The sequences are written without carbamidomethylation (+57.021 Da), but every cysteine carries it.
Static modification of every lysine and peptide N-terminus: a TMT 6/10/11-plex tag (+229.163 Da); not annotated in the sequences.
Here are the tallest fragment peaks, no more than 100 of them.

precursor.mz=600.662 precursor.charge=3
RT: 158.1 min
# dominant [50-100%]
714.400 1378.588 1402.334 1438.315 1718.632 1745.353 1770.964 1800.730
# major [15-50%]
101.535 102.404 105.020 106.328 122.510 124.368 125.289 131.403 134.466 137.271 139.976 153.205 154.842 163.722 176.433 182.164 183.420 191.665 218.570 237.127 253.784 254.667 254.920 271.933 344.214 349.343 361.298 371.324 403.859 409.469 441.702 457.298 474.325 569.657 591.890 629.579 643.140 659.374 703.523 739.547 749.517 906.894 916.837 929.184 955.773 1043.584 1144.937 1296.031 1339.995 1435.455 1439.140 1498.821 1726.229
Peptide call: GGLQEVAEQLEIER
How sure: fairly confident, 90%
Other candidates: none in contention
Modifications: only the fixed ones | Molecular formula: C74[13C]4H131N20[15N]O27 | Theoretical neutral mass: 1798.9628 Da | Bond coverage: 4 of 13 | Protein match: poly(A)-specific ribonuclease (MGAL_10B048020, A0A126Q9D0) | Location: 206-219 | Taxon: Mytilus galloprovincialis | Neutral mass: 1798.964 Da | Order not shown by the fragments: G1-G2, Q4-E5, V6-Q9, L10-R14
Marked peaks: 344.214 [b2] | 457.298 [b3] | 659.374 [y5] | 714.400 [b5]

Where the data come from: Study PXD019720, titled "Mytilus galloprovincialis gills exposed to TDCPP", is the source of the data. Sample species: Mytilus galloprovincialis. Sample details: run type: fraction series; material: gills; mixed conditions: control, solvent control (acetone) and TDCPP 10 µg/L at 7 and 28 days; extract: high pH reversed-phase peptide fraction; fraction: fraction 2. Enzymatic digestion was performed using trypsin. Note that the instrument was LTQ Orbitrap Elite.